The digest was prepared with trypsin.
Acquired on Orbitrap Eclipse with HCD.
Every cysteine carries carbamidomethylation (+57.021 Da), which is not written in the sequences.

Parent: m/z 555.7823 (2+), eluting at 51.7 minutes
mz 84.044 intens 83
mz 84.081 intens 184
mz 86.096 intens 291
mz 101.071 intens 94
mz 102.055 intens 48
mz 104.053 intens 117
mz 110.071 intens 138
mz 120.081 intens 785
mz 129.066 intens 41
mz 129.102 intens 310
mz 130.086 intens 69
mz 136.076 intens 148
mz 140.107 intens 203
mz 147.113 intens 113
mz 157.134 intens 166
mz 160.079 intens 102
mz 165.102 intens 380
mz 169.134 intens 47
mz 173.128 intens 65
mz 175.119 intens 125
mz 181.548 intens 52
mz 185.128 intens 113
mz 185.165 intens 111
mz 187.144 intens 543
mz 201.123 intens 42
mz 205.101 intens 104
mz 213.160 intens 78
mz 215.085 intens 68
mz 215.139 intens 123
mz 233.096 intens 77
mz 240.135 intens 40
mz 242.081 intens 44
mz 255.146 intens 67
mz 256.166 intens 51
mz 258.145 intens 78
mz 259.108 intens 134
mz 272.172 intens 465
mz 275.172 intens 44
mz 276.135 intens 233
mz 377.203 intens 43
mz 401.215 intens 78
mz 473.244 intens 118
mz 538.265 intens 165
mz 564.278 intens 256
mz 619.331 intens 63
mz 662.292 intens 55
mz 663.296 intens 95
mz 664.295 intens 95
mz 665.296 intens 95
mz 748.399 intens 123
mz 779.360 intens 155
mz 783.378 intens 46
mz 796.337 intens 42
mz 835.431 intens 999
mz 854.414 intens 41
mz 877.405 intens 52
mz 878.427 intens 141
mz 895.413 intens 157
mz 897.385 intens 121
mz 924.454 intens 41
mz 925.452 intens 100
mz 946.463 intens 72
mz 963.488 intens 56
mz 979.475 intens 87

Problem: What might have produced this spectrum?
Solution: FQSK[Propionyl]YEPR, probability 90%

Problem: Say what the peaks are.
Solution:
| m/z | ion |
|---|---|
| 175.119 | y1 |
| 272.172 | y2 |
| 401.215 | y3 |
| 564.278 | y4 |
| 748.399 | y5 |
| 835.431 | y6 |
| 963.488 | y7 |
| 276.135 | b2 |
| 255.146 | y2-NH3 |
| 946.463 | y7-NH3 |
| 473.244 | y7-H2O²⁺ |
| 259.108 | b2-NH3 |
| 84.044 | imm(E-H2O) |
| 101.071 | imm(Q) |
| 102.055 | imm(E) |
| 120.081 | imm(F) |
| 136.076 | imm(Y) |

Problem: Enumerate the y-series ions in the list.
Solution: y1, y2, y3, y4, y5, y6 and y7.

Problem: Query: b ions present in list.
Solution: b2.

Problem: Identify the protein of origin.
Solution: Protein disulfide-isomerase A4 (PDIA4, P13667, Homo sapiens), residues 363 to 370.